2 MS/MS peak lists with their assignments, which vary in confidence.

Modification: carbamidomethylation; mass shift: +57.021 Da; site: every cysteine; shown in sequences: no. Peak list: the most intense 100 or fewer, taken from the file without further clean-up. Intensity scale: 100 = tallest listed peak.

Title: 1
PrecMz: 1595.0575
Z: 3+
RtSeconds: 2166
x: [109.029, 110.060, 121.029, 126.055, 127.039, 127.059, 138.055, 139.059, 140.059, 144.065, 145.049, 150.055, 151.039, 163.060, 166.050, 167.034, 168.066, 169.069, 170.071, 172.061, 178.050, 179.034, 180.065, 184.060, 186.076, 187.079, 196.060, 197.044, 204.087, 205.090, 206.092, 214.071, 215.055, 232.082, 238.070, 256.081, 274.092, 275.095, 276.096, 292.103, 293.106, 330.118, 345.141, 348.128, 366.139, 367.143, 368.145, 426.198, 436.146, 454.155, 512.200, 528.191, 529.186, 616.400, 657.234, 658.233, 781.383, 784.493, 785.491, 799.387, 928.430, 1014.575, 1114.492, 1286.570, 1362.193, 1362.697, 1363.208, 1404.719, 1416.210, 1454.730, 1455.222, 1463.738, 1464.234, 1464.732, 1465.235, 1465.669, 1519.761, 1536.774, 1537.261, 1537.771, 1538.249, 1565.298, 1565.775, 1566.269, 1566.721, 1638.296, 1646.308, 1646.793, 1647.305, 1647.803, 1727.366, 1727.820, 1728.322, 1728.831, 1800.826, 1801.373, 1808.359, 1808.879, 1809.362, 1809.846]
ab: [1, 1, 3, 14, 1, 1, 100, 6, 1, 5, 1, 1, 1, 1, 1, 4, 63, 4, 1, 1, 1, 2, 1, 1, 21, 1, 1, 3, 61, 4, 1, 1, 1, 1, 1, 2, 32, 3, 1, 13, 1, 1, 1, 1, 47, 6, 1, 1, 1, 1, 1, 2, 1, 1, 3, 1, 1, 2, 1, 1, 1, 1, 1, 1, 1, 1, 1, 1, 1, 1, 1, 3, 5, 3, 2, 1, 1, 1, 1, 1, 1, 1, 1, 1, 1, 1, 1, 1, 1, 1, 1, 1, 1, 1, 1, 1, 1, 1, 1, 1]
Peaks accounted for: no assignments
Call: no reliable match

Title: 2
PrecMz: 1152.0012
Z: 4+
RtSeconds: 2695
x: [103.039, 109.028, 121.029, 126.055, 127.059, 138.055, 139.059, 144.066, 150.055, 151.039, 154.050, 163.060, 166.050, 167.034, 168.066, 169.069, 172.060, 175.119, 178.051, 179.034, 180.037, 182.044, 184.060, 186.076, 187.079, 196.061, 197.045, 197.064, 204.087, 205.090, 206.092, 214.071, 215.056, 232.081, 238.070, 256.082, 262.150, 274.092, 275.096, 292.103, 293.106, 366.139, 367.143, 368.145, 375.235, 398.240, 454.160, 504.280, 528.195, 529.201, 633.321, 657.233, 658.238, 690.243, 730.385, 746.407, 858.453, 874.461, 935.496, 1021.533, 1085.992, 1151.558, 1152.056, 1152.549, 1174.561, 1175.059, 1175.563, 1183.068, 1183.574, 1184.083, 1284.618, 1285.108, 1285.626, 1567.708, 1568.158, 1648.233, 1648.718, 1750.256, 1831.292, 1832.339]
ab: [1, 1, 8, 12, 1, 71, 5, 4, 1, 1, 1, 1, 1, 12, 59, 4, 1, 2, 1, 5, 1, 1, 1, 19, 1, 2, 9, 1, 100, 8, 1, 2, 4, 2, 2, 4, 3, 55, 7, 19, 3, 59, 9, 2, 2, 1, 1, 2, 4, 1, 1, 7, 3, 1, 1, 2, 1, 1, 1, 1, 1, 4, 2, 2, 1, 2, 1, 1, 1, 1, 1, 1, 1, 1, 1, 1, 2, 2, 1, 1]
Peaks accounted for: no assignments
Call: no confident match

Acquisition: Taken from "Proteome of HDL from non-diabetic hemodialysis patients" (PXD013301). Organism: Homo sapiens. The sample was digested using trypsin. The instrument was Q Exactive.